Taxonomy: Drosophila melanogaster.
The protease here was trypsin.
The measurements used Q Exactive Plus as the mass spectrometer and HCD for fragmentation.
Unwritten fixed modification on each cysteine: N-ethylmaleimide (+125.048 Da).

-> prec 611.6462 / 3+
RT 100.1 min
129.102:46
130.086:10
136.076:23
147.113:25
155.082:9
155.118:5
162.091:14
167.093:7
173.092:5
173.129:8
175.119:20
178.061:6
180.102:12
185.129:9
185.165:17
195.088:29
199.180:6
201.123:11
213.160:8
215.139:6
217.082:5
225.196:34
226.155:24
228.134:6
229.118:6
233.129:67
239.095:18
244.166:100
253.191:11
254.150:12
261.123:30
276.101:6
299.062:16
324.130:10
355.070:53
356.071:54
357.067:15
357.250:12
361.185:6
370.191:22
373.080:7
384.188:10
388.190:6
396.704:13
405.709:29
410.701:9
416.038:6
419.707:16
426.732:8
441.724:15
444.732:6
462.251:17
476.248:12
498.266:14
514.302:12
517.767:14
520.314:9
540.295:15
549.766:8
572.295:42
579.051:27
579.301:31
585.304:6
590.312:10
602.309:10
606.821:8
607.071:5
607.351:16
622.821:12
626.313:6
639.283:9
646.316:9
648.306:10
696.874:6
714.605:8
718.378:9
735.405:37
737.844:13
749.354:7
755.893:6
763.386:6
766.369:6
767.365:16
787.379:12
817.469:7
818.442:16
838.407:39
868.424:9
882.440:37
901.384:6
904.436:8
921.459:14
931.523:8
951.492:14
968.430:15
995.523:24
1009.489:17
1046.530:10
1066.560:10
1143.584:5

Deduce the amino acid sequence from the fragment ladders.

The precursor sits at m/z 611.6462 with charge 3+, so the neutral mass is 1831.917 Da.

For the y series, read from the C-terminus and start from water plus a proton (19.018):
y1 147.113: +128.095 = K
y2 244.166: +97.053 = P
y3 357.250: +113.084 = L/I
y4 520.314: +163.064 = Y
y5 607.351: +87.037 = S
y6 735.405: +128.054 = Q
y7 882.440: +147.035 = M(+15.99)
y8 995.523: +113.083 = L/I
y9 1066.560: +71.037 = A
MH+ - last y ion: 766.36 = a gap, not read here

From the N-terminus, the b series, with one proton (1.007) as its origin:
b2 195.088: +194.081 = maybe G + H; order not shown
b3 324.130: +129.042 = E
b? 767.365: +443.235 = a gap, not read here
b? 838.407: +71.042 = A
b? 951.492: +113.085 = L/I

So far the sequence reads [194.081 Da]E[443.235 Da]ALM[Oxidation]QSYLPK, with masses in place of the unread parts. I and L are not distinguished.

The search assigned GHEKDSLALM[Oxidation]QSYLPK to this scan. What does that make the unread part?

194.081: GH, 194.080 by calculation
443.235: KDSL, 443.238 by calculation
Total: 1831.914 Da calculated, 1831.917 Da from the precursor.

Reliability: 99%
Annotation: y1-H2O+ 129.102, y1-NH3+ 130.086, Y immonium 136.076, y1+ 147.113, a2+ 167.093, b2+ 195.088, y2-H2O+ 226.155, y2+ 244.166, b3+ 324.130, y3+ 357.250, b7++ 384.188, b8-H2O++ 410.701, b8++ 419.707, y7++ 441.724, b9++ 476.248, y8++ 498.266, y4+ 520.314, b10++ 549.766, precursor-CH4SO+++ 590.312, y5+ 607.351, b12-H2O++ 648.306, y6-NH3+ 718.378, y6+ 735.405, b7-H2O+ 749.354, b7+ 767.365, y7-CH4SO+ 818.442, b8+ 838.407, y7+ 882.440, y8-CH4SO+ 931.523, b9+ 951.492, y8+ 995.523, y9+ 1066.560